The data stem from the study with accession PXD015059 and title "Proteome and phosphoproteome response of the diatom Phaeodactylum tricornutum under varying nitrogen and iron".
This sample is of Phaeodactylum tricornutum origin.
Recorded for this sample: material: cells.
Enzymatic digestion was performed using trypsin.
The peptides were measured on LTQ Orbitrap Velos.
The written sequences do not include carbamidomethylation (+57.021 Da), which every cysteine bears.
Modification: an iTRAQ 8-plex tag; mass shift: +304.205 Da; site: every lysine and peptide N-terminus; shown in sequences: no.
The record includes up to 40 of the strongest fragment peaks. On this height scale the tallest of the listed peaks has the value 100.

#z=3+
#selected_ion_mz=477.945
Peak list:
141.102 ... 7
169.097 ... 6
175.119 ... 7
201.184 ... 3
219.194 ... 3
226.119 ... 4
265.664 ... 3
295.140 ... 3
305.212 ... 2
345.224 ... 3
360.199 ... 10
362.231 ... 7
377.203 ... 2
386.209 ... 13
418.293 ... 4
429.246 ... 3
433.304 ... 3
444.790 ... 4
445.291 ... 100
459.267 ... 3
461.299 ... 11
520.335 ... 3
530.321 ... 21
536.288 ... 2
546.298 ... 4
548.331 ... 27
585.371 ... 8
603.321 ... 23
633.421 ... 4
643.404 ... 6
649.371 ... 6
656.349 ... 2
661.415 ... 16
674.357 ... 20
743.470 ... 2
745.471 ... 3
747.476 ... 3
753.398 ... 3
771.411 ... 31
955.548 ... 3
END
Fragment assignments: 141.10 is internal PA-CO, 169.10 is internal PA, 175.12 is y1, 226.12 is internal PAG, 305.21 is whole tag, 360.20 is y4, 362.23 is b1, 377.20 is y9-H2O 2+, 386.21 is y9 2+, 433.30 is a2, 459.27 is y5, 461.30 is b2, 520.34 is a3, 530.32 is b3-H2O, 546.30 is y6, 548.33 is b3, 603.32 is y7, 633.42 is a4, 643.40 is b4-H2O, 656.35 is y8-H2O, 661.42 is b4, 674.36 is y8, 753.40 is y9-H2O, 771.41 is y9, 955.55 is b8-H2O
Putative peptide: GVSLPAGSVGAGR, 99%
Mods: only the fixed ones
Chemical formula: C54[13C]7H106N19[15N]O19
Matched intensity: 62%
Bonds covered: 10 of 12
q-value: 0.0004
Protein: Acyl-CoA dehydrogenase/oxidase N-terminal domain-containing protein (PTTT1_LOCUS48436, A0A8J9SFM7)
Location: 318-330
Protein's organism: Phaeodactylum tricornutum
Order not fixed by the main ion series: G10-G12